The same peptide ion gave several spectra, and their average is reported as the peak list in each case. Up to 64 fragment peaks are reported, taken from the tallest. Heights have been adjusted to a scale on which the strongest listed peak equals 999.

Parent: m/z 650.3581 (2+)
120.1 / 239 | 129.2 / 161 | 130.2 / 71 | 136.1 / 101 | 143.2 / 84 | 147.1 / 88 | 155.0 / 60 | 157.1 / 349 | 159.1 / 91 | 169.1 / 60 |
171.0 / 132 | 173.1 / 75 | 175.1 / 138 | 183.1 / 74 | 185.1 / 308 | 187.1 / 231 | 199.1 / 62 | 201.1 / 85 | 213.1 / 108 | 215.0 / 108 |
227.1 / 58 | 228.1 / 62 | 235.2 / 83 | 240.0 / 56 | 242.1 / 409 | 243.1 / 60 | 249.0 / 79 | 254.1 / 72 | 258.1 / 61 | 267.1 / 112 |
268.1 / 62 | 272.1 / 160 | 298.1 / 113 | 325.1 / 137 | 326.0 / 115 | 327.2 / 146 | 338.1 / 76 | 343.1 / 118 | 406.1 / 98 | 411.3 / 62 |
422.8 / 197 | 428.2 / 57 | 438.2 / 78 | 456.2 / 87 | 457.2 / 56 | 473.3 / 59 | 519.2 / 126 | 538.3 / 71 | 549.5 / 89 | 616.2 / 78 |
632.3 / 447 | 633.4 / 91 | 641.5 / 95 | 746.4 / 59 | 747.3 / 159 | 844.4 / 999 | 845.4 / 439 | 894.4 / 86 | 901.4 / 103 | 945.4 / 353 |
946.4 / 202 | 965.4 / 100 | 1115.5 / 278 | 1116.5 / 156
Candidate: ALGLTPDLLAC(+57.02)R, probability 0.99
PTMs: carbamidomethylation on C11 | Theoretical neutral mass: 1298.7017 Da | Share of listed intensity explained: 60% | Bond coverage: 10 of 11 | Residues whose order the peaks leave open: A1-L2
Matched peaks:
120.1 / 239 none | 129.2 / 161 none | 130.2 / 71 none | 136.1 / 101 none | 143.2 / 84 none | 147.1 / 88 none | 155.0 / 60 none | 157.1 / 349 a2 | 159.1 / 91 none | 169.1 / 60 none |
171.0 / 132 none | 173.1 / 75 none | 175.1 / 138 y1 | 183.1 / 74 none | 185.1 / 308 b2 | 187.1 / 231 none | 199.1 / 62 none | 201.1 / 85 none | 213.1 / 108 none | 215.0 / 108 none |
227.1 / 58 none | 228.1 / 62 none | 235.2 / 83 none | 240.0 / 56 none | 242.1 / 409 b3 | 243.1 / 60 none | 249.0 / 79 none | 254.1 / 72 none | 258.1 / 61 none | 267.1 / 112 none |
268.1 / 62 none | 272.1 / 160 none | 298.1 / 113 none | 325.1 / 137 none | 326.0 / 115 none | 327.2 / 146 a4 | 338.1 / 76 none | 343.1 / 118 none | 406.1 / 98 y3 | 411.3 / 62 none |
422.8 / 197 y7++ | 428.2 / 57 a5 | 438.2 / 78 b5-H2O | 456.2 / 87 b5 | 457.2 / 56 none | 473.3 / 59 y8++ | 519.2 / 126 y4 | 538.3 / 71 none | 549.5 / 89 y10-H2O++ | 616.2 / 78 none |
632.3 / 447 y5 | 633.4 / 91 y5 isotope | 641.5 / 95 parent-H2O++ | 746.4 / 59 none | 747.3 / 159 y6 | 844.4 / 999 y7 | 845.4 / 439 y7 isotope | 894.4 / 86 b9 | 901.4 / 103 none | 945.4 / 353 y8 |
946.4 / 202 y8 isotope | 965.4 / 100 b10 | 1115.5 / 278 y10 | 1116.5 / 156 y10 isotope

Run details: Sample: Zea mays. The spectra were recorded with HCD fragmentation. Low-resolution MS/MS; allow 0.5 m/z on fragment masses.